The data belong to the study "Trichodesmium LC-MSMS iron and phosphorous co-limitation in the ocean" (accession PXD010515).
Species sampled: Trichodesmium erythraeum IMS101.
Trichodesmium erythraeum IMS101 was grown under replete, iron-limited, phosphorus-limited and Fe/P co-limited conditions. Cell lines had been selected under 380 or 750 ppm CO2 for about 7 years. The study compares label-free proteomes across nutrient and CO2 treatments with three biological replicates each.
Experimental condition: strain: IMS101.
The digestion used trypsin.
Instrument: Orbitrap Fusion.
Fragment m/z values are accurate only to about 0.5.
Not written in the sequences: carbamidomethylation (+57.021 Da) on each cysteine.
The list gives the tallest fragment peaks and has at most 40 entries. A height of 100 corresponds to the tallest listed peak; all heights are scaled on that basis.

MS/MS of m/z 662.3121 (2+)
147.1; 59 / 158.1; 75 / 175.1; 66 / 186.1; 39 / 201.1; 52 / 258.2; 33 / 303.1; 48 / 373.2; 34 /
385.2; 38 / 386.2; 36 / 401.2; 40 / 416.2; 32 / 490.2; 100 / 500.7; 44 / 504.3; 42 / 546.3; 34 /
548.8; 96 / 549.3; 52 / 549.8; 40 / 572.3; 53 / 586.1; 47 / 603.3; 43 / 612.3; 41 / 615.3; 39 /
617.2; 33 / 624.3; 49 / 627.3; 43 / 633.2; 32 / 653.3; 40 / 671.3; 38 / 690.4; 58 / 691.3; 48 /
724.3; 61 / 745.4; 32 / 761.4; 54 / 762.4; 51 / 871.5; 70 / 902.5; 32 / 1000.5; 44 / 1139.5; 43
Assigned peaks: y1 +K 147.1 | y4 +SQQ 490.2 | y5 +I 603.3 | y6 +S 690.4 | y7 +A 761.4 | b2 +NA 186.1 | b4 +DD 416.2 | y3-H2O 385.2 | a2 158.1 | p-H2O^2 653.3
Putative peptide: NADDFASISQQK
Confidence in the match: 0.99
Modified residues: none; Elemental formula: C55H86N16O22; Calculated monoisotopic mass: 1322.6103 Da; Matched intensity: 28%; Source protein: DNA topoisomerase (ATP-hydrolyzing) (Tery_1901, Q114B8); Organism: Trichodesmium erythraeum; Neutral mass: 1322.610 Da; Residues the ladder does not order: N1-A2, S9-Q11